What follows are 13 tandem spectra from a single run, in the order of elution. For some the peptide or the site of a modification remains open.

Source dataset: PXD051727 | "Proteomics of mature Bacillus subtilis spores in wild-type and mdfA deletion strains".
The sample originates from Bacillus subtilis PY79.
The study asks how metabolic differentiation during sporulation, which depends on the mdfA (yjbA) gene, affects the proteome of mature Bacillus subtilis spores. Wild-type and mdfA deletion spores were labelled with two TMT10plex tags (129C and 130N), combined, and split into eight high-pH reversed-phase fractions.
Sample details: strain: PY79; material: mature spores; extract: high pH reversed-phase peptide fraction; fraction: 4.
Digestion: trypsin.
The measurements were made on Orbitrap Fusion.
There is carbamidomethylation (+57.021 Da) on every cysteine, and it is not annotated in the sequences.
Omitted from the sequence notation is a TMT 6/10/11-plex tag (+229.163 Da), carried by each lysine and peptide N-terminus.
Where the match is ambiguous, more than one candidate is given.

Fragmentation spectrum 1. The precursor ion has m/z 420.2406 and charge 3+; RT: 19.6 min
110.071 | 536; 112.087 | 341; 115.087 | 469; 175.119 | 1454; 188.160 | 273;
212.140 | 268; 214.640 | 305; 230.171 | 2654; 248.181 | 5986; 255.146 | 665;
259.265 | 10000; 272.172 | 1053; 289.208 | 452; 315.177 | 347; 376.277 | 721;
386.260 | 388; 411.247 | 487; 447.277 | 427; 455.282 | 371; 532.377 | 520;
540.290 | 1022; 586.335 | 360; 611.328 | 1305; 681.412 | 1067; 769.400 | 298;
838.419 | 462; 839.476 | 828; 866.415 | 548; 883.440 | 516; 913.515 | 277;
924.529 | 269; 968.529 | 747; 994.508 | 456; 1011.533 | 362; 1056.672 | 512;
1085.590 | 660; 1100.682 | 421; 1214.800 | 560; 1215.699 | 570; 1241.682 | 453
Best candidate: SGRTAADPVR
Confidence: 30%
Other contenders: SGRTAADVPR 10%
Precursor neutral mass: 1257.700 Da
Peak annotations (top candidate): 230.171 -> intact tag; 175.119 -> y1; 289.208 -> a1; 112.087 -> imm. R-NH3

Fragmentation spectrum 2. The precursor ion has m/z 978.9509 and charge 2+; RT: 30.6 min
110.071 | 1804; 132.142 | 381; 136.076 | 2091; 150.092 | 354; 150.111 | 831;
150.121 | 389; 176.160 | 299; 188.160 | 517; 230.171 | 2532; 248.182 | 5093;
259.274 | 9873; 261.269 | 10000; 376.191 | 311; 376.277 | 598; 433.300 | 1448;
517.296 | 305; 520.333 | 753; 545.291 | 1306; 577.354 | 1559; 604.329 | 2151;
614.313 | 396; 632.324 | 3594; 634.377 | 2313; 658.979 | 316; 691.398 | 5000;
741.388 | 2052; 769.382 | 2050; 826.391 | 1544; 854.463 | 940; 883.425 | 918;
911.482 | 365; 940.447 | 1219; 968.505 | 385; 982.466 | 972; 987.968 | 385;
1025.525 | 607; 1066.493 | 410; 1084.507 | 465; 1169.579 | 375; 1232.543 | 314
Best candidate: no peptide assigned
Precursor neutral mass: 1955.887 Da

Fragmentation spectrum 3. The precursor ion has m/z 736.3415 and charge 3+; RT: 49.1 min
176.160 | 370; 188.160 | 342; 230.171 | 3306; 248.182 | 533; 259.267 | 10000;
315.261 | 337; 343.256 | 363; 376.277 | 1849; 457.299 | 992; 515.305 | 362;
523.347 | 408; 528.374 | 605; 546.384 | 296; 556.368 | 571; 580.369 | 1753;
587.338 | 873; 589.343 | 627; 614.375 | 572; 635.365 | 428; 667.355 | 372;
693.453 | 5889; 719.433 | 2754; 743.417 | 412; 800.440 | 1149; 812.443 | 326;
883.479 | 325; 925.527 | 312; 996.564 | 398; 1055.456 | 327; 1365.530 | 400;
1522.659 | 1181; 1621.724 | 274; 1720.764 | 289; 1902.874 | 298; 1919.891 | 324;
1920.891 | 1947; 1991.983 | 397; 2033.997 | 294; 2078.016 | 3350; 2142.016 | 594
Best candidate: not identified
Precursor neutral mass: 2206.003 Da

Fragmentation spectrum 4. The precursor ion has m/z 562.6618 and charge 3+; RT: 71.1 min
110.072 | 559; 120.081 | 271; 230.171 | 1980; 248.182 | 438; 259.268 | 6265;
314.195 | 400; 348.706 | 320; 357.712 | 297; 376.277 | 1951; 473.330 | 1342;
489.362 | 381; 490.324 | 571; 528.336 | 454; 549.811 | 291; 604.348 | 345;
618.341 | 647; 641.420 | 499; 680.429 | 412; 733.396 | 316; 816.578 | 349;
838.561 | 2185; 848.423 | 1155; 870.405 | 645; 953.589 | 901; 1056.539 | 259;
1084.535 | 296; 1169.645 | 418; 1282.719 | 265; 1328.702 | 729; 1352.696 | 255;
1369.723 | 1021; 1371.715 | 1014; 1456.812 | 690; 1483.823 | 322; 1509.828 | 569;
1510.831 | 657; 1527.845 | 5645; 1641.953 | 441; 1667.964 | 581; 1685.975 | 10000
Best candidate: unidentified
Precursor neutral mass: 1684.964 Da

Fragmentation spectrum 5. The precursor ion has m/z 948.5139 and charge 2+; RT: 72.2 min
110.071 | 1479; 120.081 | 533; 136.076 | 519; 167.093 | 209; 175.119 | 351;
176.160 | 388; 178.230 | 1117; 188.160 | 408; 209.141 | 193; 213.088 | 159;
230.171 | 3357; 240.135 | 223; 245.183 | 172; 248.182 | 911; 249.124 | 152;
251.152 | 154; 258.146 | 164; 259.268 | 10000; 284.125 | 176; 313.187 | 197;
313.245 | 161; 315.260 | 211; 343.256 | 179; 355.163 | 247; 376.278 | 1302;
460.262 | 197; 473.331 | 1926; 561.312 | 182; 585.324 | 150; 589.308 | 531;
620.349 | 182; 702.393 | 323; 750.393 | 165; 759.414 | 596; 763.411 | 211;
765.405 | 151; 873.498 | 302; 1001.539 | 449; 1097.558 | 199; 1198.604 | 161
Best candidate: unknown
Precursor neutral mass: 1895.013 Da

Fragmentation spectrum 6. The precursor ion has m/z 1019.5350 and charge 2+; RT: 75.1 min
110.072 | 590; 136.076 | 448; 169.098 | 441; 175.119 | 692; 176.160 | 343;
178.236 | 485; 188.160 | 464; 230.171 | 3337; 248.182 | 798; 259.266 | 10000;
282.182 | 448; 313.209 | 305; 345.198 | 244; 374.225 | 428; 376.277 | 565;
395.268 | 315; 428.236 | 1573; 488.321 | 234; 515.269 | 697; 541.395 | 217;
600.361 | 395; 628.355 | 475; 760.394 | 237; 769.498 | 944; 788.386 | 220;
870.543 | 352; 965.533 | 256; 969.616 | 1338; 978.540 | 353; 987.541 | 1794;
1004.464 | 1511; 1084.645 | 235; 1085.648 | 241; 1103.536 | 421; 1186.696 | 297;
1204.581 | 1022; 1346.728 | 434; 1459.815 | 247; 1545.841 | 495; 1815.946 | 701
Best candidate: none found
Precursor neutral mass: 2037.055 Da

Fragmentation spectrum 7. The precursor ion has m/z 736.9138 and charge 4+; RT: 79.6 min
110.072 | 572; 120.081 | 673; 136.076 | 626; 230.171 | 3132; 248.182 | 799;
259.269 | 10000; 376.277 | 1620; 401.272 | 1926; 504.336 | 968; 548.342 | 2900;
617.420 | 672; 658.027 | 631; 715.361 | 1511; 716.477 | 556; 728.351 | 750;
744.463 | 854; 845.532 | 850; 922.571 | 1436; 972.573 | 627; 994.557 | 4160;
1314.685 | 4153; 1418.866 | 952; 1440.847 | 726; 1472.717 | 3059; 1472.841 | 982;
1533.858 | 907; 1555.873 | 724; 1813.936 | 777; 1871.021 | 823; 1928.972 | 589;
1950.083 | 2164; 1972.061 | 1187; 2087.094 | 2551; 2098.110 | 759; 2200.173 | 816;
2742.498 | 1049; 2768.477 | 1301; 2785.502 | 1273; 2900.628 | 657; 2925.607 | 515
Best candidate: unassigned
Precursor neutral mass: 2943.626 Da

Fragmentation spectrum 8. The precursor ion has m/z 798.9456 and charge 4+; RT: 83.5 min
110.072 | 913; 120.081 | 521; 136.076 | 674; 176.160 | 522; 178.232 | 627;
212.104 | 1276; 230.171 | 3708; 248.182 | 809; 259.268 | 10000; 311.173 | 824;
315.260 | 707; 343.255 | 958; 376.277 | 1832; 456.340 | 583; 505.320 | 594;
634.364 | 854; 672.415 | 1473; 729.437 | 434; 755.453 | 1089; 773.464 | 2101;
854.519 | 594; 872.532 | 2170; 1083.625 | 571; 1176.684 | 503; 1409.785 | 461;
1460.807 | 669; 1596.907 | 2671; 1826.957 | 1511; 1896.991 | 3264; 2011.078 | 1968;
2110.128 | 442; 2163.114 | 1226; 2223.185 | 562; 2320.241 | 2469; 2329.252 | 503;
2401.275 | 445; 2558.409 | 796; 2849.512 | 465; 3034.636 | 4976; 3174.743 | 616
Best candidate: LASVMQGSTDTTLYVLTVYFGAVGIK
Confidence: 30%
Precursor neutral mass: 3191.753 Da
Peak annotations: 230.171 -> intact tag; 2011.078 -> b17; 376.277 -> y1; 343.255 -> b1; 315.260 -> a1; 136.076 -> imm. Y; 1083.625 -> y8; 120.081 -> imm. F; 2110.128 -> b18

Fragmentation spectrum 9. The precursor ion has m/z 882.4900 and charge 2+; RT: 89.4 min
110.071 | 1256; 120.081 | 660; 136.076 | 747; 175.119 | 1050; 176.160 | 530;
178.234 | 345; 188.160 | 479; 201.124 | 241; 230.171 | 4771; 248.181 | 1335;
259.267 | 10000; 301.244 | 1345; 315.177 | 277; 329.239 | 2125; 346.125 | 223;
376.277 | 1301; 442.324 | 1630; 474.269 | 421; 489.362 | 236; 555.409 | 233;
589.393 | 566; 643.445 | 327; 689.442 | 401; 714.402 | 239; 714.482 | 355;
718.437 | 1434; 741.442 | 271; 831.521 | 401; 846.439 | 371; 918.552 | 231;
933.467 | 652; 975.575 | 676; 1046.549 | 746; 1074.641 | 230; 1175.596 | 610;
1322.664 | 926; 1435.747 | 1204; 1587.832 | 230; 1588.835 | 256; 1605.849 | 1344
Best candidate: VLFEISGVSEEVAR
Confidence: 99%
Modifications: only the fixed ones
Error: -0.8 ppm
Intensity explained: 50%
From protein: Large ribosomal subunit protein uL16 (rplP, P14577)
Precursor neutral mass: 1762.965 Da
Peak annotations: 230.171 -> intact tag; 329.239 -> b1; 442.324 -> b2; 718.437 -> b4; 301.244 -> a1; 1435.747 -> y13; 175.119 -> y1; 1322.664 -> y12; 1046.549 -> y10; 975.575 -> b7; 120.081 -> imm. F; 933.467 -> y9; 1175.596 -> y11; 589.393 -> b3; 474.269 -> y4; 831.521 -> b5; 846.439 -> y8; 918.552 -> b6; 1074.641 -> b8; 346.125 -> int SEE

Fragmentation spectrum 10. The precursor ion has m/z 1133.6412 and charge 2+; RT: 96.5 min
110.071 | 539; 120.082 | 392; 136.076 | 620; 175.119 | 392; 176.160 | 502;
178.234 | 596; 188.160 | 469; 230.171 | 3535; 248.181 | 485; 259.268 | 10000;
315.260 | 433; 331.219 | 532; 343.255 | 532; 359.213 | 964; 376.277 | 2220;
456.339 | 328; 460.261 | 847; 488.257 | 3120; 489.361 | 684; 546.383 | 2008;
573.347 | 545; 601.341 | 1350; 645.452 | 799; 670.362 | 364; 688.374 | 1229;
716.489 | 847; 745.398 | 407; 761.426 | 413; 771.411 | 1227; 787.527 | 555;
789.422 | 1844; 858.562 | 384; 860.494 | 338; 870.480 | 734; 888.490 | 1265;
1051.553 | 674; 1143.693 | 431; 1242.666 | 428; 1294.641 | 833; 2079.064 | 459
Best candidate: unknown
Precursor neutral mass: 2265.268 Da
A peptide near this m/z would explain some peaks: EEISTVYAGDIAAAVGLK/2 at m/z 1133.14, with 376.277 -> y1; 488.257 -> b2; 489.361 -> y2; 546.383 -> y3; 601.341 -> b3; 645.452 -> y4; 688.374 -> b4; 716.489 -> y5; 787.527 -> y6; 789.422 -> b5; 858.562 -> y7; 888.490 -> b6; 1051.553 -> b7; 1143.693 -> y10; 1294.641 -> b10

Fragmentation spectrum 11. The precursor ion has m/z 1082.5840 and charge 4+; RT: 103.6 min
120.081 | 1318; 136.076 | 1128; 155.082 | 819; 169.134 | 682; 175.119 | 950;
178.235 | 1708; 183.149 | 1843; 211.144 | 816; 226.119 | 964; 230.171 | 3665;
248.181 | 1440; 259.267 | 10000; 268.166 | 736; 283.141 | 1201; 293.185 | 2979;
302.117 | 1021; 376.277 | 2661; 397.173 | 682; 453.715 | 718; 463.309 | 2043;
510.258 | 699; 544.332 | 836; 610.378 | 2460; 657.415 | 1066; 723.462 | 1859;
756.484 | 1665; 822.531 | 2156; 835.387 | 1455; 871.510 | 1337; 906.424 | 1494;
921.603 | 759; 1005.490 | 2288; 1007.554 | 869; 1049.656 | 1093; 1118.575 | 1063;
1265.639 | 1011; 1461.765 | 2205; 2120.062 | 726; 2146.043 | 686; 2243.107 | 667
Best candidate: none found
Precursor neutral mass: 4326.307 Da

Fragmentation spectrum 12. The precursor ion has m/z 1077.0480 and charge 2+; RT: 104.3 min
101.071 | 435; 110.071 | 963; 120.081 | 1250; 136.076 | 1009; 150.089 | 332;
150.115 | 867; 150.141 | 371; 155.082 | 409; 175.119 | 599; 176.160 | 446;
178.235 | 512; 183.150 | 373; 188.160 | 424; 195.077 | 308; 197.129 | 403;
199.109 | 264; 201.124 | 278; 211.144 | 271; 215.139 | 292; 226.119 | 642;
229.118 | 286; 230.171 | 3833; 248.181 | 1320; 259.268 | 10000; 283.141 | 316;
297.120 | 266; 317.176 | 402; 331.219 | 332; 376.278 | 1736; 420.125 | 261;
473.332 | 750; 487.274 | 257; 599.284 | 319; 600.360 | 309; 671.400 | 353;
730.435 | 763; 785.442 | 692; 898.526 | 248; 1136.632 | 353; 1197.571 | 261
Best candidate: unknown
Precursor neutral mass: 2152.081 Da

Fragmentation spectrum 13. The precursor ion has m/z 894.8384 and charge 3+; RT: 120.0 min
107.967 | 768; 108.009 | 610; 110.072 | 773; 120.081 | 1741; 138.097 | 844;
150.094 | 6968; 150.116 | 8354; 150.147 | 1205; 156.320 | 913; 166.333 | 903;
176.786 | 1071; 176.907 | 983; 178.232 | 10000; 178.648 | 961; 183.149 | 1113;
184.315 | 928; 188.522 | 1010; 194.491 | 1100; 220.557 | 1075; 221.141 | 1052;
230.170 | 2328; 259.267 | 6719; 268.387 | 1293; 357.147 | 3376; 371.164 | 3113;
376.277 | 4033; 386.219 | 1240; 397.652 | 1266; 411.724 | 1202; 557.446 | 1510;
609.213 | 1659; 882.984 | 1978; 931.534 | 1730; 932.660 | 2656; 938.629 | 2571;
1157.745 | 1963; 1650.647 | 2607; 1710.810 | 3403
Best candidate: no peptide assigned
Precursor neutral mass: 2681.493 Da